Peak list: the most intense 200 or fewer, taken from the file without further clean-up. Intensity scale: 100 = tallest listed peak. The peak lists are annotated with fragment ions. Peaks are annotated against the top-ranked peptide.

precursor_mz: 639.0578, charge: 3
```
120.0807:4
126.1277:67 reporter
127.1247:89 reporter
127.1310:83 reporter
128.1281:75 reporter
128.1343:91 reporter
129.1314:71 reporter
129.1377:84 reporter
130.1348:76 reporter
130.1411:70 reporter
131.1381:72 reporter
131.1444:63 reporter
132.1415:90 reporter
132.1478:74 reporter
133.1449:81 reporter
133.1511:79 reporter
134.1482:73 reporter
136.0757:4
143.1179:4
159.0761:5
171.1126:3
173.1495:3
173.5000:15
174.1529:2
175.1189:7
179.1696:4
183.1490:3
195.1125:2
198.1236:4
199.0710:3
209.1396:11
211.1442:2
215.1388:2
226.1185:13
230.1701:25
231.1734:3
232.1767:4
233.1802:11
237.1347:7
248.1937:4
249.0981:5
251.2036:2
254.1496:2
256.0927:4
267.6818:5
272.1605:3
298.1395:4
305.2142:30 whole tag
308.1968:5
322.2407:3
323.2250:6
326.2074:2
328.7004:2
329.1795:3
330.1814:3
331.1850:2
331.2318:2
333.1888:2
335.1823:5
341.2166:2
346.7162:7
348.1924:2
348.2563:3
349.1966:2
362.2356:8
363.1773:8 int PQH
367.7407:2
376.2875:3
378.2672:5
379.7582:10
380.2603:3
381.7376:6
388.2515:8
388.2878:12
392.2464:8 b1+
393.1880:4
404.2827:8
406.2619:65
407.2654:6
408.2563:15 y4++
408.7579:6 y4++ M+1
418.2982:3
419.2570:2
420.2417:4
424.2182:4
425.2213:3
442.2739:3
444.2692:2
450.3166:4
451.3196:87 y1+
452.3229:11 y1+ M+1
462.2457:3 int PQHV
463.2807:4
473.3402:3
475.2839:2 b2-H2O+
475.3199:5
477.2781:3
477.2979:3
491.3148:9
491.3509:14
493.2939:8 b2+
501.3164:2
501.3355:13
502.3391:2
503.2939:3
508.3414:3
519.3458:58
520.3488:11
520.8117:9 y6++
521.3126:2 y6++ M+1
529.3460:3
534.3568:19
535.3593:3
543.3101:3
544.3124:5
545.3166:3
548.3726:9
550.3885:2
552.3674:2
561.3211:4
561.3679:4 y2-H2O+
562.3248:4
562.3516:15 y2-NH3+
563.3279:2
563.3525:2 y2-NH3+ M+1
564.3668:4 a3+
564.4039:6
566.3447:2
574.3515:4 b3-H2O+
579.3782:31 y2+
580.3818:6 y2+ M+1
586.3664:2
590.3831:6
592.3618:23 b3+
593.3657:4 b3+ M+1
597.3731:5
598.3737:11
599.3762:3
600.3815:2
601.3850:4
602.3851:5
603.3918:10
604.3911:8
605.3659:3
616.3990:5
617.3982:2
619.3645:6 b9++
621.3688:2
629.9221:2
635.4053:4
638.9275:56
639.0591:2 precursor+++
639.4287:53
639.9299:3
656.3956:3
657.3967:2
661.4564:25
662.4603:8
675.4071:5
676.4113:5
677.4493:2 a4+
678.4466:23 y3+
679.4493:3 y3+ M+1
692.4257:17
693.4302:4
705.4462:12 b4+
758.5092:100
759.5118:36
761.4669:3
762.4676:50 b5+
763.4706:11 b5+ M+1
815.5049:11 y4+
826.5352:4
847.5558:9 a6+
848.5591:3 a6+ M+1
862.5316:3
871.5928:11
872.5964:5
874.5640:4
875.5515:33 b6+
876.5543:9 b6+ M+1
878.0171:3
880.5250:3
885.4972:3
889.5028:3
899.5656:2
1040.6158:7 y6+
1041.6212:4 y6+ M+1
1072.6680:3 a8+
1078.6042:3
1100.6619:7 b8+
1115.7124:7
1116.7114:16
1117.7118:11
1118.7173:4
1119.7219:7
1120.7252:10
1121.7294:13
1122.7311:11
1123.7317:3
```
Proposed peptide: [TMTpro]-STVLGLPQHVQK[TMTpro]
Match probability: 99%
Theoretical neutral mass: 1914.1548 Da
Error: -1.7 ppm
Explained intensity: 61%
Bonds covered: 10 of 11
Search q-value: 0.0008
Source protein: NHS like 3 (Nhsl3, A0A8I6B5N9)
Species: Rattus norvegicus
Order not shown by the fragments: P7-Q8

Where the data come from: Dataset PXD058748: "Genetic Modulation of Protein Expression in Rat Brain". Source species: Rattus norvegicus. Conditions of this sample: material: whole brain. Proteolysis: trypsin. Acquisition: HCD on Orbitrap Fusion.